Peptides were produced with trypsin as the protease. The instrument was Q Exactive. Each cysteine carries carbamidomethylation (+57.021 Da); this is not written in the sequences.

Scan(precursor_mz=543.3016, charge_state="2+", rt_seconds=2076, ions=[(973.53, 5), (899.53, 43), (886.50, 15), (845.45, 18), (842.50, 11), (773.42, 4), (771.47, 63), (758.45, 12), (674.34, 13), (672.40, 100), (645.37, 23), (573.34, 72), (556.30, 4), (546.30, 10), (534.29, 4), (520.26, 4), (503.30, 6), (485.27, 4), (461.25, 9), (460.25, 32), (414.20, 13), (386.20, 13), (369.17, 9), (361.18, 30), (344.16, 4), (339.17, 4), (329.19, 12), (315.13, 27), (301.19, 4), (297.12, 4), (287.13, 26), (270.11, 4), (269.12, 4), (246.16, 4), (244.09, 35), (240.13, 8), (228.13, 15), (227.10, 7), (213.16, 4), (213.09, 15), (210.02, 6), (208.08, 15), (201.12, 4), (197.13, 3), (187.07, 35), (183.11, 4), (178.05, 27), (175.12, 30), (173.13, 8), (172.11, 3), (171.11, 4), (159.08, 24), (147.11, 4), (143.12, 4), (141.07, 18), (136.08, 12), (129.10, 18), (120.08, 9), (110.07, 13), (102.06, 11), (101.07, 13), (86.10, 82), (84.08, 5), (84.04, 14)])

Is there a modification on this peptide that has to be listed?
Modifications to report: none.

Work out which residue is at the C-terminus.
It is arginine (R).

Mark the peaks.
175.12 -> y1; 361.18 -> y3; 460.25 -> y4; 573.34 -> y5; 672.40 -> y6; 771.47 -> y7; 842.50 -> y8; 899.53 -> y9; 187.07 -> b2; 244.09 -> b3; 315.13 -> b4; 414.20 -> b5; 287.13 -> y2-NH3; 344.16 -> y3-NH3; 556.30 -> y5-NH3; 297.12 -> b4-H2O; 159.08 -> a2; 386.20 -> a5; 534.29 -> parent-H2O^2; 143.12 -> AV-CO internal; 171.11 -> AV internal; 213.16 -> VL internal; 228.13 -> GAV internal; 84.04 -> E-H2O immonium; 86.10 -> L/I immonium; 102.06 -> E immonium

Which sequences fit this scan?
GEGAVVLVGER
Match confidence: 99%
Not ruled out: none found

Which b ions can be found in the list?
b2, b3, b4 and b5.

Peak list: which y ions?
y1, y3, y4, y5, y6, y7, y8 and y9.

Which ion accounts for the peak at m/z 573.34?
The m/z 573.34 peak is y5, meaning the last 5 residues (LVGER), charge 1+.